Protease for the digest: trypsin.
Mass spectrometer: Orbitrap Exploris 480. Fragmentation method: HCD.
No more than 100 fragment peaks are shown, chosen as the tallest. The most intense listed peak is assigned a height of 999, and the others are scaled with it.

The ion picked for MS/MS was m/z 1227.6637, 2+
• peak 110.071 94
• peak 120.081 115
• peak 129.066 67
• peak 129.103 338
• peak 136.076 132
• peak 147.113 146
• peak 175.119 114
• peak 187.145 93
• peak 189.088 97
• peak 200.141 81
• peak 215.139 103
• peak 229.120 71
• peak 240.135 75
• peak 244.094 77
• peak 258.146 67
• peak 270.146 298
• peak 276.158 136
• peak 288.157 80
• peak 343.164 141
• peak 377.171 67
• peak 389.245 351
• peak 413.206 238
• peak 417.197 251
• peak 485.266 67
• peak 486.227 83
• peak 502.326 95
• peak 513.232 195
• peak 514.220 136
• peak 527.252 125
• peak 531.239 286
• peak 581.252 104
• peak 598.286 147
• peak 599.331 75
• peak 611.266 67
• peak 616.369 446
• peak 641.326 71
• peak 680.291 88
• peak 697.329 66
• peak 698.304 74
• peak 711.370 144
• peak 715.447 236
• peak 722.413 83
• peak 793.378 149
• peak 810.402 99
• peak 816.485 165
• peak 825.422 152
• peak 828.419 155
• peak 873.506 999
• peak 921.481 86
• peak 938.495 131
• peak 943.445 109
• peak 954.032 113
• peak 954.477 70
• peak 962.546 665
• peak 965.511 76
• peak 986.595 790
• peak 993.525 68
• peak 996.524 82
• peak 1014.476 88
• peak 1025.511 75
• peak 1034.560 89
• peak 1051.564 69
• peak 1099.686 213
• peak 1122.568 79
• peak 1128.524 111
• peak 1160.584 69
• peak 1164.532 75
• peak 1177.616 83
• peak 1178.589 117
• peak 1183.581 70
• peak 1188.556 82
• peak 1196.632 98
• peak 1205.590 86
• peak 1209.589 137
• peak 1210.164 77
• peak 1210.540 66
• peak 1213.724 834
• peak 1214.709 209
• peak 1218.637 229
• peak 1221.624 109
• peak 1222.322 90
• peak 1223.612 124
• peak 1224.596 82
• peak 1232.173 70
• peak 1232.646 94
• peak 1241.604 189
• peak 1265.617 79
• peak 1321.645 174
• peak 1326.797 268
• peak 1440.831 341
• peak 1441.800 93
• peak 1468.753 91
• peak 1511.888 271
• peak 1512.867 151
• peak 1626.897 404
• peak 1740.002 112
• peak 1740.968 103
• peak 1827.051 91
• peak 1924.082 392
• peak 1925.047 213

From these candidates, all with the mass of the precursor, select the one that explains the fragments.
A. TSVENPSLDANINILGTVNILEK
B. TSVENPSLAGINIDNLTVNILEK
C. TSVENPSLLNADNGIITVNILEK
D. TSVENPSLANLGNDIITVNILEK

The answer is A. Per candidate, the matched b and y ions number 29 for A, 18 for B, 20 for C and 19 for D.

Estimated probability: 99%
Marked peaks: y1 (147.113), y2 (276.158), y3 (389.245), y4 (502.326), y5 (616.369), y6 (715.447), y7 (816.485), y8 (873.506), y9 (986.595), y10 (1099.686), y11 (1213.724), y12 (1326.797), y13 (1440.831), y14 (1511.888), y15 (1626.897), y16 (1740.002), y17 (1827.051), y18 (1924.082), y18^2+ (962.546), b2 (189.088), b3 (288.157), b4 (417.197), b5 (531.239), b8 (828.419), b9 (943.445), b10 (1014.476), b11 (1128.524), b12 (1241.604), b14 (1468.753), y1-18 (129.103), y2-18 (258.146), y18-17^2+ (954.032), b3-18 (270.146), b5-18 (513.232), b5-17 (514.220), b6-17 (611.266), b7-18 (697.329), b7-17 (698.304), b8-18 (810.402), b12-18 (1223.612), b12-17 (1224.596), internal VE (229.120), internal EN (244.094), internal VEN (343.164), internal PSLD (413.206), internal PSLDAN (598.286)